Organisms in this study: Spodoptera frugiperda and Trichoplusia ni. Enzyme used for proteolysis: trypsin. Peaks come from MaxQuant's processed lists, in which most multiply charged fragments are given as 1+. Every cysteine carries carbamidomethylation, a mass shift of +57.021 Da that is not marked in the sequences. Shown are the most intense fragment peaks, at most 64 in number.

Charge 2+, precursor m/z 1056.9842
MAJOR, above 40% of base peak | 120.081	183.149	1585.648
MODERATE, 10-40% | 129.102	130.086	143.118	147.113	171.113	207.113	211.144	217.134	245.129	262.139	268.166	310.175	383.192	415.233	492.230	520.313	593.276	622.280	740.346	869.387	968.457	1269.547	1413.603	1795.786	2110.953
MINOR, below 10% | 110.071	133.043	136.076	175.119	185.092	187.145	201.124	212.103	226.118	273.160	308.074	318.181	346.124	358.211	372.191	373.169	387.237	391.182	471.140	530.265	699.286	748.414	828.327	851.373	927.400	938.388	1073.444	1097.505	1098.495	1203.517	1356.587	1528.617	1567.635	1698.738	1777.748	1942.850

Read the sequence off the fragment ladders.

Precursor (2+) at m/z 1056.9842: neutral mass 2111.954 Da.

From a start of water plus a proton (19.018), the y ions read from the C-terminal end:
y1 147.113: +128.095 = K
y2 262.139: +115.026 = D
y3 391.182: +129.043 = E
y4 492.230: +101.048 = T
y5 593.276: +101.046 = T
y6 740.346: +147.070 = F
y7 869.387: +129.041 = E
y8 968.457: +99.070 = V
y9 1097.505: +129.048 = E
y11 1269.547: +172.042 = a mass that would fit D + G
y12 1356.587: +87.040 = S
y13 1413.603: +57.016 = G
y14 1528.617: +115.014 = D
y15 1585.648: +57.031 = G
y16 1698.738: +113.090 = L/I
y17 1795.786: +97.048 = P
y18 1942.850: +147.064 = F
Last y -> MH+ (whole peptide): 170.11 = a mass that would fit A + V, or G + L/I

Stepping through the b ions from the N-terminus, beginning from a proton (1.007):
b2 171.113: +170.106 = a mass that would fit A + V, or G + L/I
b3 318.181: +147.068 = F
b4 415.233: +97.052 = P

The steps fix [170.106]FPLGDGS[172.042]EVEFTTEDK, where a mass stands for residues that they leave open. L = Leu or Ile.

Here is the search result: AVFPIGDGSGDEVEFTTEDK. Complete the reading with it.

The gap of 170.106 is AV, calculated 170.106.
The gap of 172.042 is GD, calculated 172.048.
Peptide mass: 2111.954 Da (calculated).

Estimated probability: 99%
Fragment annotation: immonium F at 120.081, int. PI-CO at 183.149, y15 at 1585.648, b2 at 171.113, y17 at 1795.786, y6 at 740.346, int. PIGD at 383.192, y5 at 593.276, int. PI at 211.144, y2 at 262.139, y7 at 869.387, a2 at 143.118, y13 at 1413.603, y4 at 492.230, int. PIG at 268.166, int. FP at 245.129, y1 at 147.113, y1-H2O at 129.102, y11 at 1269.547, y8 at 968.457, b4 at 415.233, int. FP-CO at 217.134, y1-NH3 at 130.086, y3-H2O at 373.169, b3 at 318.181, y3 at 391.182, y9 at 1097.505, y18 at 1942.850, y7-H2O at 851.373, y14 at 1528.617, a4 at 387.237, int. FPI at 358.211, int. TED at 346.124, y16 at 1698.738, y12 at 1356.587, y15-H2O at 1567.635, y9 13C at 1098.495